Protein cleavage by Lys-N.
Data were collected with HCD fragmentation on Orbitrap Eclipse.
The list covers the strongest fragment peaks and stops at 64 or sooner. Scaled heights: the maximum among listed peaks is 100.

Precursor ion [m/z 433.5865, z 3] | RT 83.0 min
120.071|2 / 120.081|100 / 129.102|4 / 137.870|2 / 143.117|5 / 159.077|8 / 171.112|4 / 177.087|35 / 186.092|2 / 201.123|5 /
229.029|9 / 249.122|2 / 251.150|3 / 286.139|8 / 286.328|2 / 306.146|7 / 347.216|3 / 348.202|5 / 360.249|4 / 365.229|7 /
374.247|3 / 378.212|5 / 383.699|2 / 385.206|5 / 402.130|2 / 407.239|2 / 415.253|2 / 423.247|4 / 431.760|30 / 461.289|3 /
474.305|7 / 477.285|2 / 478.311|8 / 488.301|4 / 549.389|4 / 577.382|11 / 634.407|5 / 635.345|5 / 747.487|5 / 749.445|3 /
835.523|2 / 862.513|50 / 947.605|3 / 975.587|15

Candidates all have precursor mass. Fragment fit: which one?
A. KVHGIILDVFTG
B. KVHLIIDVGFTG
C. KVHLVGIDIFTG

Answer: C, KVHLVGIDIFTG.

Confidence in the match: very high
Peak identities: Imm-F = 120.08; internal GI-CO = 143.12; y2-H2O = 159.08; internal GI = 171.11; y2 = 177.09; internal FT = 249.12; internal HL = 251.15; internal GID = 286.14; y3-H2O = 306.15; b3-H2O = 347.22; b3-NH3 = 348.20; b3 = 365.23; b7++ = 374.25; internal VGID = 385.21; internal HLVG = 407.24; b8-NH3++ = 423.25; b8++ = 431.76; b4-NH3 = 461.29; b4 = 478.31; b9++ = 488.30; a5 = 549.39; b5 = 577.38; b6 = 634.41; b7 = 747.49; b8 = 862.51; a9 = 947.61; b9 = 975.59